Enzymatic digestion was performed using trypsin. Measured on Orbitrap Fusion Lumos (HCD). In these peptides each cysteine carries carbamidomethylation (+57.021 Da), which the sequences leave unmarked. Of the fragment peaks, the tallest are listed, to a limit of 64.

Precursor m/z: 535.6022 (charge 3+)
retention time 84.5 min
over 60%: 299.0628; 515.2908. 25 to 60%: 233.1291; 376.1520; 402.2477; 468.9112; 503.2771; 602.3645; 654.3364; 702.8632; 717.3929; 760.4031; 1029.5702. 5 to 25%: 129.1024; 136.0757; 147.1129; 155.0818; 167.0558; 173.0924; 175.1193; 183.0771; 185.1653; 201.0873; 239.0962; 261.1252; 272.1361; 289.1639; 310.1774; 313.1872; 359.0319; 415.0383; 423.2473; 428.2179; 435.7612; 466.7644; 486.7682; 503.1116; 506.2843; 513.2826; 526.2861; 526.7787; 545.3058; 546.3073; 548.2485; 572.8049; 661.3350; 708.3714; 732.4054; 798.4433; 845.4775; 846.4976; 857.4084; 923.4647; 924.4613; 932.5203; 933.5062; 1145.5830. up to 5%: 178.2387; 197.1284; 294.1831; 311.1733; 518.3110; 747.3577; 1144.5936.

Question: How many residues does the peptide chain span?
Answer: Residues: 14.

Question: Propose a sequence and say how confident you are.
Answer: EAPYDPSKDSILNR
Posterior probability: 0.99
Competing matches: none close

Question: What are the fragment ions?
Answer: y_9^2 515.2908, PYD internal 376.1520, y_12^2 702.8632, y_12^3 468.9112, y_6 717.3929, y_11^2 654.3364, y_3 402.2477, y_9 1029.5702, PY-28 internal 233.1291, y_5 602.3645, y_10^2 572.8049, y_2-17 272.1361, a_2 173.0924, immonium Y 136.0757, y_9-18^2 506.2843, y_8 932.5203, y_1 175.1193, b_2-18 183.0771, y_7^2 423.2473, b_2 201.0873, PSK internal 313.1872, y_8^2 466.7644, DPSK internal 428.2179, y_2 289.1639, PY internal 261.1252, y_10 1144.5936